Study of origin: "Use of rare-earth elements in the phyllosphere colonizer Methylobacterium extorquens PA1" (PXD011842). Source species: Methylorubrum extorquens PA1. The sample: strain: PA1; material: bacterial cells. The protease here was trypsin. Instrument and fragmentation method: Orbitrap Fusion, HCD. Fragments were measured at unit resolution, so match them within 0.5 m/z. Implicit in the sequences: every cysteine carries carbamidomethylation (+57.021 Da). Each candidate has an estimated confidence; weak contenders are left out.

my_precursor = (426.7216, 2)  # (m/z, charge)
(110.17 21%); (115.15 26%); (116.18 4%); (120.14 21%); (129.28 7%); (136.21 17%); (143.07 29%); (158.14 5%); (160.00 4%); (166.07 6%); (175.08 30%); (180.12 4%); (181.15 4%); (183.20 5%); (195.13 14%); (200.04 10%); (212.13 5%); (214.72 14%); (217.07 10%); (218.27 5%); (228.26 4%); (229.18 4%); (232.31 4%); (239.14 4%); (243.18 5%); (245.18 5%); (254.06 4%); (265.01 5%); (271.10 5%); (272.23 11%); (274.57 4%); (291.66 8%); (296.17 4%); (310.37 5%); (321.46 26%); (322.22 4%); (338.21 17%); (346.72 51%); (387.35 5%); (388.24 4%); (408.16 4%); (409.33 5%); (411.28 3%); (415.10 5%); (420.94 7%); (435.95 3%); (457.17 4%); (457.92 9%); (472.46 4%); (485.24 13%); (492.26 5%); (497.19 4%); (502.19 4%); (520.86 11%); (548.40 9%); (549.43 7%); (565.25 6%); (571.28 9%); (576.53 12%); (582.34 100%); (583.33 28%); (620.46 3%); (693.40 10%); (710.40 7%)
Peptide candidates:
* AAQPFYR: firm
Molecular formula: C40H57N11O10
Intensity explained: 47%
Bonds covered: 5 of 6
Protein: Amidinotransferase (gatm, A0A1S1P0T0)
Neutral mass: 851.429 Da
Residues the ladder does not order: none
Peak labels:
582.34 y4
175.08 y1
143.07 b2
583.33 y4 13C
115.15 a2
120.14 immonium F
338.21 y2
136.21 immonium Y
485.24 y3
291.66 y4(2+)
710.40 y5
565.25 y4-NH3
271.10 b3
158.14 y1-NH3
243.18 a3
497.19 b5-H2O
254.06 b3-NH3